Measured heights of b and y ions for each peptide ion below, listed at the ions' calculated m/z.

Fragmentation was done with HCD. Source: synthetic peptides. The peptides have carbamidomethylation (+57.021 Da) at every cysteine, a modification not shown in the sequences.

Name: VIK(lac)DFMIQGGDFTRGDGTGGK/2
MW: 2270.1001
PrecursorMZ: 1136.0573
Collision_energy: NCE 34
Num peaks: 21
147.113 12 y1
213.160 10 b2
261.156 12 y3
362.203 8 y4
413.276 27 b3
419.225 21 y5
528.303 27 b4
591.273 9 y7
675.371 27 b5
747.374 8 y8
806.412 20 b6
872.410 15 y17++
995.490 40 y10
1029.981 17 y19++
1167.539 24 y12
1224.560 100 y13
1352.619 81 y14
1465.703 54 y15
1596.744 31 y16
1743.812 16 y17
1858.839 13 y18

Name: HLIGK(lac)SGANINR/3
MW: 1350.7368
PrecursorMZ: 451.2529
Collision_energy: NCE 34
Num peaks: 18
175.119 65 y1
251.150 100 b2
289.162 30 y2
311.190 3 b5++
354.706 8 b6++
364.234 33 b3
383.216 9 b7++
402.246 40 y3
421.256 17 b4
516.289 94 y4
587.326 37 y5
621.372 23 b5
644.347 61 y6
708.404 3 b6
731.379 59 y7
765.425 12 b7
836.462 7 b8
950.505 3 b9

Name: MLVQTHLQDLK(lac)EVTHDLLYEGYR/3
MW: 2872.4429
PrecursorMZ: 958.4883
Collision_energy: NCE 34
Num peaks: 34
175.119 48 y1
245.132 100 b2
338.182 6 y2
344.200 18 b3
395.204 49 y3
472.259 9 b4
524.246 15 y4
573.307 7 b5
583.285 23 y9++
633.809 18 y10++
687.310 42 y5
710.365 15 b6
747.865 8 y12++
800.394 40 y6
823.449 12 b7
847.923 13 y13++
904.465 27 y14++
913.478 67 y7
980.993 8 b16++
1026.008 15 y16++
1028.505 73 y8
1066.535 26 b9
1082.550 21 y17++
1151.079 29 y18++
1165.564 65 y9
1179.619 29 b10
1201.603 17 y19++
1265.632 9 y20++
1266.611 96 y10
1315.167 12 y21++
1365.680 35 y11
1494.722 48 y12
1508.778 11 b12
1694.838 15 y13

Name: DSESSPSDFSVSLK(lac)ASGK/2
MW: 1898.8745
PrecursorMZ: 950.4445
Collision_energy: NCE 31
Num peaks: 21
147.113 16 y1
203.066 15 b2
204.134 21 y2
291.166 39 y3
332.109 24 b3
362.203 28 y4
419.141 24 b4
562.320 22 y5
603.226 7 b6
675.404 15 y6
697.862 30 y13++
741.378 53 y14++
762.436 36 y7
805.365 3 b15++
861.504 6 y8
1095.604 18 y10
1210.631 20 y11
1297.663 13 y12
1394.716 100 y13
1481.748 6 y14
1568.780 5 y15

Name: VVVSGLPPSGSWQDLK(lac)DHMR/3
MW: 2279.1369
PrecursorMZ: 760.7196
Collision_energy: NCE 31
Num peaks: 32
175.119 10 y1
199.144 33 b2
279.626 1 y4++
298.213 5 b3
306.159 1 y2
385.245 1 b4
436.226 1 y6++
442.266 3 b5
443.218 17 y3
555.350 3 b6
558.245 5 y4
694.325 1 y10++
722.836 1 y11++
758.361 5 y5
766.352 2 y12++
814.878 14 y13++
863.404 100 y14++
871.445 4 y6
919.470 1 b17++
919.946 4 y15++
948.457 4 y16++
980.541 1 b11
986.472 4 y7
991.973 3 y17++
1041.507 5 y18++
1114.531 1 y8
1300.610 1 y9
1387.642 1 y10
1444.664 1 y11
1531.696 2 y12
1628.749 8 y13
1725.801 3 y14

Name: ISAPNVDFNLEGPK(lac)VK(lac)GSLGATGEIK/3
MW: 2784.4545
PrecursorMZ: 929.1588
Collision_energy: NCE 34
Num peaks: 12
147.113 22 y1
201.123 9 b2
260.197 20 y2
547.309 20 y5
675.367 70 y7
764.933 15 y14++
788.451 12 y8
875.483 15 y9
932.505 100 y10
1132.621 67 y11
1231.689 32 y12
1585.880 11 y15

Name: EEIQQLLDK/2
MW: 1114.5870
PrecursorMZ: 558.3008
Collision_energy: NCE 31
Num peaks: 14
147.113 100 y1
259.092 66 b2
262.140 74 y2
372.177 9 b3
372.716 6 y6++
375.224 50 y3
429.258 7 y7++
488.308 46 y4
616.366 62 y5
628.294 4 b5
741.378 5 b6
744.425 81 y6
857.509 44 y7
986.552 2 y8

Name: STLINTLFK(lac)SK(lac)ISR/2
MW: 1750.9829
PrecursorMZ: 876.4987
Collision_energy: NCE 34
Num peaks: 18
175.119 18 y1
189.087 12 b2
262.151 15 y2
302.171 26 b3
375.235 9 y3
415.255 6 b4
505.287 2 y7++
575.351 10 y4
589.327 1 b10++
630.346 4 b6
662.383 40 y5
862.499 44 y6
1009.568 100 y7
1122.652 52 y8
1223.699 45 y9
1337.742 95 y10
1450.826 20 y11
1563.911 3 y12

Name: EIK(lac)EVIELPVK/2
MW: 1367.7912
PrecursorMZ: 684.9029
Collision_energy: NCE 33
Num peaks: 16
147.113 21 y1
243.134 14 b2
246.181 5 y2
343.234 100 y3
443.250 14 b3
456.318 35 y4
563.840 6 y9++
572.293 6 b4
585.361 21 y5
671.361 9 b5
698.445 42 y6
784.445 5 b6
797.513 45 y7
913.488 1 b7
926.556 53 y8
1126.672 25 y9

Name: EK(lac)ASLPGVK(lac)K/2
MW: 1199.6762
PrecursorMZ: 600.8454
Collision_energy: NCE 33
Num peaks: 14
147.113 4 y1
300.689 3 y5++
330.166 12 b2
347.229 24 y2
401.203 6 b3
446.297 4 y3
488.235 1 b4
503.319 5 y4
536.324 1 y9++
600.372 100 y5
601.319 2 b5
713.456 10 y6
800.488 20 y7
871.525 36 y8

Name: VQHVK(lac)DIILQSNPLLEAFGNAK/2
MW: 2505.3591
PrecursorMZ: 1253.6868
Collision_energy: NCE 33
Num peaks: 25
147.113 8 y1
218.150 7 y2
228.134 3 b2
332.193 6 y3
365.193 100 b3
389.214 30 y4
464.262 29 b4
536.283 25 y5
607.320 33 y6
664.378 19 b5
736.362 21 y7
779.405 47 b6
849.446 13 y8
864.488 9 y16++
892.489 38 b7
1005.573 33 b8
1059.583 35 y10
1118.657 16 b9
1173.626 7 y11
1246.715 7 b10
1260.658 12 y12
1388.717 7 y13
1447.790 4 b12
1501.801 13 y14
1614.885 8 y15